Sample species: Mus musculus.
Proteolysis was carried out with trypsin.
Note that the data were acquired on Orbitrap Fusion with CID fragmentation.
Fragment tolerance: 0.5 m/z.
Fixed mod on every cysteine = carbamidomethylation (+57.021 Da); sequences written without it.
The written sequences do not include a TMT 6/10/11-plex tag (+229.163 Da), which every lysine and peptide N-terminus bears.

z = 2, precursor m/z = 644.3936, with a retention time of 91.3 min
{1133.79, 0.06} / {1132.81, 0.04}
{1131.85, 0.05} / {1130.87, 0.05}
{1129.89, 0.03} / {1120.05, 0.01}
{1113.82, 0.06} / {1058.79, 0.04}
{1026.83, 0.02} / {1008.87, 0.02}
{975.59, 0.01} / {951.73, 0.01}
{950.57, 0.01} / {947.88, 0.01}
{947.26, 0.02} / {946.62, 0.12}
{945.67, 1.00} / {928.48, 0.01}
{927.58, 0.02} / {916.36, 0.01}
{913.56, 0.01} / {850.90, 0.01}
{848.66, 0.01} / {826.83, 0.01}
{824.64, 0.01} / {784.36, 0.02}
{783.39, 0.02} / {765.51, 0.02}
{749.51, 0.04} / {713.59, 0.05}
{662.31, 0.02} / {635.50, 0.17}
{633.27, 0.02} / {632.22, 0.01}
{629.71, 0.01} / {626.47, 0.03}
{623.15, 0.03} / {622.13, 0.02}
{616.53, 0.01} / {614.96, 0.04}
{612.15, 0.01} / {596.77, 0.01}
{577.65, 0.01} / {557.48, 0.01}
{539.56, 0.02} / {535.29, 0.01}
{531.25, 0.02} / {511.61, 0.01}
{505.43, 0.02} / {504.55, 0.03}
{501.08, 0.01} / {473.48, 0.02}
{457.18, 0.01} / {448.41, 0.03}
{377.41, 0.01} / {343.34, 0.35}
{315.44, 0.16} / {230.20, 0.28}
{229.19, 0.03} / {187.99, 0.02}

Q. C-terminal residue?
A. Residue: arginine (R).

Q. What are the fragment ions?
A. 662.31 = y6; 749.51 = y7; 945.67 = y9; 473.48 = y9++; 343.34 = b1; 626.47 = b4; 713.59 = b5; 1113.82 = b9; 927.58 = y9-H2O; 1008.87 = b8-H2O; 315.44 = a1; 635.50 = precursor-H2O++; 928.48 = y9-H2O isotope; 946.62 = y9 isotope

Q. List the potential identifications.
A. LPVSSLSISR [0.99]

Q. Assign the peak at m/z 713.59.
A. For m/z 713.59, the assignment is b5: the first 5 residues (LPVSS), charge 1+.

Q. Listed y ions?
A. y6, y7 and y9.

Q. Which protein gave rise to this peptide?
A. Small ribosomal subunit protein mS27 (Mrps27, Q8BK72), residues 65 to 74.